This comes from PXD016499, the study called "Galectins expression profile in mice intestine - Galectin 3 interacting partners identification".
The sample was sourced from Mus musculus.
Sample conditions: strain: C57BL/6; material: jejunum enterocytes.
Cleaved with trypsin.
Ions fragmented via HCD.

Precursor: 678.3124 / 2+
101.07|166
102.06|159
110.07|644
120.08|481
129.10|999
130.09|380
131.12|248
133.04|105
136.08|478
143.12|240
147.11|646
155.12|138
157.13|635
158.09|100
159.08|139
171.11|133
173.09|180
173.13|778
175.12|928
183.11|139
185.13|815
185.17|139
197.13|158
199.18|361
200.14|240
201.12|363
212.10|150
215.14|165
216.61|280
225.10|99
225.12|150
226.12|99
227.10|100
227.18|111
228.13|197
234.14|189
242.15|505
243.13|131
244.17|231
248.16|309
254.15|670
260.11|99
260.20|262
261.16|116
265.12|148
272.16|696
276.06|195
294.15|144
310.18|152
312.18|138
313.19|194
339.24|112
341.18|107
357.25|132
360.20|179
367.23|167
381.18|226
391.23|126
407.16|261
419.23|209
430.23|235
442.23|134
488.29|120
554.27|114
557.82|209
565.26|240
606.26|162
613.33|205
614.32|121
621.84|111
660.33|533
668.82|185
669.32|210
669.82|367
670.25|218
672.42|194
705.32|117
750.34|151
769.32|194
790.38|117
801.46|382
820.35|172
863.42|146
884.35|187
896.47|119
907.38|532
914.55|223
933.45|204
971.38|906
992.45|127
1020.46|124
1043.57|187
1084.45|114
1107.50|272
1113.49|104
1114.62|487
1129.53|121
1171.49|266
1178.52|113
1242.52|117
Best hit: IASISDVC(cam)ESM(ox)K
ID confidence: almost certain, 99%
PTMs: carbamidomethylation on C8 and oxidation on M11 | Elemental formula: C54H94N14O22S2 | Mass error: -0.4 ppm | Backbone bonds with an ion: 10 of 11 | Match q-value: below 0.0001 | Source protein: Hepatocyte nuclear factor 4-gamma (Hnf4g, Q9WUU6) | Position in protein: 133-144
Fragment ions: 102.06 E immonium | 129.10 y1-H2O | 130.09 y1-NH3 | 133.04 C(cam) immonium | 147.11 y1 | 157.13 a2 | 185.13 b2 | 244.17 a3 | 254.15 b3-H2O | 272.16 b3 | 294.15 y2 | 367.23 b4-H2O | 381.18 y3 | 606.26 y5-CH4SO | 670.25 y5 | 705.32 y6-CH4SO | 769.32 y6 | 820.35 y7-CH4SO | 884.35 y7 | 907.38 y8-CH4SO | 971.38 y8 | 1020.46 y9-CH4SO | 1084.45 y9 | 1107.50 y10-CH4SO | 1171.49 y10 | 1242.52 y11